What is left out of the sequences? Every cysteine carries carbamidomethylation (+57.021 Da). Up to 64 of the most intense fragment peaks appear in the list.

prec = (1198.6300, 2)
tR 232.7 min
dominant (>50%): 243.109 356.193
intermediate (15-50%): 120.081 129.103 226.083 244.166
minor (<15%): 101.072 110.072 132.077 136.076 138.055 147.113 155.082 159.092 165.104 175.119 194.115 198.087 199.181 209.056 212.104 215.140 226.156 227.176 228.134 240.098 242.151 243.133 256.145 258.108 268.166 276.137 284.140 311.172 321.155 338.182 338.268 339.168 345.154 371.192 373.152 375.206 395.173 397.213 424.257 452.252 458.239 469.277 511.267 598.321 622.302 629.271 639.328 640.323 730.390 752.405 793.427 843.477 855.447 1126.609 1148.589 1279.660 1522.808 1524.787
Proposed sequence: NQLIEQFPGIEPWLNQIMPK with an M+1 precursor
Match confidence: high
Modified residues: none
Chemical formula: C111H171N27O30S
Explained intensity: 77%
Bond coverage: 11 of 19
Protein: Malignant T-cell-amplified sequence 1 (MCTS1, Q9ULC4)
Precursor neutral mass: 2395.245 Da (M+1 peak)
Stretches of unproven order: N1-Q2, Q6-F7, P8-E11, P12-W13, N15-I17
Marked peaks: immonium Q = 101.07, immonium F = 120.08, y_1-H2O = 129.10, y_1 = 147.11, int PG = 155.08, immonium W = 159.09, int LI-CO = 199.18, int IE-CO = 215.14, b_2-NH3 = 226.08, y_2-H2O = 226.16, int LI = 227.18, int LN = 228.13, int EQ-H2O = 240.10, int QL = 242.15, b_2 = 243.11, int IE = 243.13, y_2 = 244.17, int PW-CO = 256.15, int EQ = 258.11, int PGI = 268.17, int QF = 276.14, int PW = 284.14, b_3-H2O = 338.18, b_3-NH3 = 339.17, b_3 = 356.19, int IEQ = 371.19, y_3 = 375.21, b_4-NH3 = 452.25, b_4 = 469.28, int PWLN = 511.27, b_5 = 598.32, int PWLNQ = 639.33, y_6 = 730.39, int PWLNQI = 752.41, y_7 = 843.48, y_9 = 1126.61, y_13 = 1522.81

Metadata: Derived from Homo sapiens. Sample conditions: material: peripheral blood mononuclear cells; treatment: inflammatory stimulation; extract: nuclear proteins; method: Q Exactive LC-MS/MS. The peptides come from proteins digested with trypsin. How were the ions fragmented? By HCD.